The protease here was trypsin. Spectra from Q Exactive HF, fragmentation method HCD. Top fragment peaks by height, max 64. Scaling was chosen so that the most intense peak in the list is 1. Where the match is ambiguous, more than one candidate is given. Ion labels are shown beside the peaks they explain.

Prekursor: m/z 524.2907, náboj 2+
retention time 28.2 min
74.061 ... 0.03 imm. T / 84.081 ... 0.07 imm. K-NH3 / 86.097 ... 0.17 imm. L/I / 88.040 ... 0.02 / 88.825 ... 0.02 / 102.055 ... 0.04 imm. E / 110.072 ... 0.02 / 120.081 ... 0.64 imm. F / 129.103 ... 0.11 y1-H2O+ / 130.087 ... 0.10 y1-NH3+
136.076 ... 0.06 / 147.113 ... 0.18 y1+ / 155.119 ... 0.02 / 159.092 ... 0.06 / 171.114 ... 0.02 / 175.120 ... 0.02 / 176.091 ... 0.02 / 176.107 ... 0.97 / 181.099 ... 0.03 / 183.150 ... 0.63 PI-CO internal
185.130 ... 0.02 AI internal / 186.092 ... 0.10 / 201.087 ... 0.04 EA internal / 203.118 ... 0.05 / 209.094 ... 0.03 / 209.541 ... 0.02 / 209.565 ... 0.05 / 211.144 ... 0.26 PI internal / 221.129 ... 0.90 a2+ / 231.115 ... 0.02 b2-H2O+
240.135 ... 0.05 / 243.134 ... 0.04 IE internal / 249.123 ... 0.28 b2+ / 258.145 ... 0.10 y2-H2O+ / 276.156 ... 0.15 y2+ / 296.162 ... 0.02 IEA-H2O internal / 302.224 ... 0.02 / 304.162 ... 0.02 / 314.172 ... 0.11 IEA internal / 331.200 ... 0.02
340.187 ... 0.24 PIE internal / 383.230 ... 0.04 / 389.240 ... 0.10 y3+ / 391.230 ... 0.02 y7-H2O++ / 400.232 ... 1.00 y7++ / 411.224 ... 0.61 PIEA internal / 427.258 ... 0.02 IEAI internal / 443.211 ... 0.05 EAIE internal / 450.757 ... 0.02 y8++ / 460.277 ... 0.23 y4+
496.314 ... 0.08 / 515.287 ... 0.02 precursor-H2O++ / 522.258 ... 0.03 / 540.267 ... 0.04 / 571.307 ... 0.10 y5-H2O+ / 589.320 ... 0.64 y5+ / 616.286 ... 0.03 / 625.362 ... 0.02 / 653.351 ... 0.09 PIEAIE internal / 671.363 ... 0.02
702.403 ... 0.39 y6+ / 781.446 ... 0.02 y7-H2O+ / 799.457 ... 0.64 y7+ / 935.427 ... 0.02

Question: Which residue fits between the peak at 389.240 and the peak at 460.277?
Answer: Here the gap is 71.037, a match for alanine (A) with its residue mass of 71.037.

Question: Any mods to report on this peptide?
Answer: No reportable modification.

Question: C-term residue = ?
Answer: Lysine (K)

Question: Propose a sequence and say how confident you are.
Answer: FTPIEAIEK
Match confidence: almost certain